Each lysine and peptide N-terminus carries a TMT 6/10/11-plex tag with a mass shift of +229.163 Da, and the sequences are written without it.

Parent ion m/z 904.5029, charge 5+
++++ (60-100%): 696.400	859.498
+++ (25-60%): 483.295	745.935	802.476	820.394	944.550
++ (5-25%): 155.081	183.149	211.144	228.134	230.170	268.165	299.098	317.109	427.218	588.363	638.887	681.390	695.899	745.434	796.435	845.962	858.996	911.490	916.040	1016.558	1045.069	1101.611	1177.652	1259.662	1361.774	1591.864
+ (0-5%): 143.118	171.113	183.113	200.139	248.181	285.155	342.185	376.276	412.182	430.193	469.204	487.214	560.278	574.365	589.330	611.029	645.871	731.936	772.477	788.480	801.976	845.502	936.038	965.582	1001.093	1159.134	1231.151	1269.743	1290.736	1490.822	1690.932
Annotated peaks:
560.278 y6
820.394 y8 +PY
1177.652 y9 +K
589.330 y9^2+
1290.736 y10 +L
645.871 y10^2+
1361.774 y11 +A
681.390 y11^2+
1490.822 y12 +E
1591.864 y13 +T
796.435 y13^2+
1690.932 y14 +V
845.962 y14^2+
911.490 y15^2+ +M
1016.558 y17^2+ +PL
1045.069 y18^2+ +G
1231.151 y22^2+
1259.662 y23^2+ +G
965.582 b5
483.295 b5^2+
588.363 b7^2+ +PI
638.887 b8^2+ +T
696.400 b9^2+ +D
745.935 b10^2+ +V
802.476 b11^2+ +I
859.498 b12^2+ +N
916.040 b13^2+ +I
944.550 b14^2+ +G
1001.093 b15^2+ +I
1159.134 b19^2+
936.038 b14-NH3^2+
143.118 int IG-CO
155.081 int GP
171.113 int IG
183.149 int PI-CO
200.139 int IN-CO
211.144 int PI
228.134 int IN
268.165 int LGP
285.155 int NIG
317.109 int GGSD
342.185 int PLM
427.218 int PITD
230.170 intact tag
Top candidate: GYTGKPITDVINIGIGGSDLGPLMVTEALKPYSSGGPR (firm)
Molecular formula: C194[13C]12H336N47[15N]3O60S
Precursor error: -0.7 ppm
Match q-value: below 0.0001
Taxon: Equus caballus
Order not shown by the fragments: G1-K5, P6-I7, G17-D19, P22-L23, P31-Y32, S33-R38

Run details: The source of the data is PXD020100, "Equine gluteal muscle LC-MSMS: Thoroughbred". Sample: Equus caballus. Snap-frozen gluteus medius lysed in RIPA with protease inhibitors, FASP trypsin digestion, TMT11 labelling, fractionation, 125 min PepMap RSLC nanoLC, Q Exactive HF-X, top-20 HCD (120k MS1, 45k MS2). Experimental condition: strain: Thoroughbred; material: gluteus medius muscle; mixed groups: 5 RER-susceptible and 5 control horses in one TMT11 multiplex. Digestion of the proteins employed trypsin.